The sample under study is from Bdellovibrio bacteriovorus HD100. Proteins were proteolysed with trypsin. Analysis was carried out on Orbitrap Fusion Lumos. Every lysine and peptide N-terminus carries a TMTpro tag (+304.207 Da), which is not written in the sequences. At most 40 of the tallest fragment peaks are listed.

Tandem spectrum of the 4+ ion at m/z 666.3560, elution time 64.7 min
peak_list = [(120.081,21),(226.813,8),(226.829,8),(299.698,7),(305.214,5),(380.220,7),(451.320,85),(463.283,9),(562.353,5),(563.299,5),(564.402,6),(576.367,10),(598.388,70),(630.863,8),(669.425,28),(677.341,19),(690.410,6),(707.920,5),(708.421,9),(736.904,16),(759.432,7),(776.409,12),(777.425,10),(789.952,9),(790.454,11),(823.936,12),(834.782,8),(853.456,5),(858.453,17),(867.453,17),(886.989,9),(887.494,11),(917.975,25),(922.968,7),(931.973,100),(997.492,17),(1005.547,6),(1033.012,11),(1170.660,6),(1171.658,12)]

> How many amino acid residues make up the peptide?
Its length is 19 residues.

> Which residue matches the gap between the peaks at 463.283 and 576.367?
It works out to 113.084, which fits leucine or isoleucine (L/I) (residue mass 113.084).

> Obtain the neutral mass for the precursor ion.
(m/z − 1.00728) × 4 = 2661.395 Da.

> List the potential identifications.
1) GTLNSVEVRPDSSSEMAFK (prob. 0.99)

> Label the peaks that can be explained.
{"451.320": "y1+", "598.388": "y2+", "299.698": "y2++", "669.425": "y3+", "463.283": "b2+", "576.367": "b3+", "690.410": "b4+", "1005.547": "b7+", "630.863": "b9++", "736.904": "b11++", "823.936": "b13++", "867.453": "b14++", "931.973": "b15++", "997.492": "b16++", "1033.012": "b17++", "759.432": "b5-H2O+", "858.453": "b14-H2O++", "922.968": "b15-H2O++", "120.081": "imm F", "305.214": "tag ion"}

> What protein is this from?
Elongation factor G 1 (fusA1, Q6MJ13), residues 571 to 589.

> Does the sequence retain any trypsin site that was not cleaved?
Count: 0.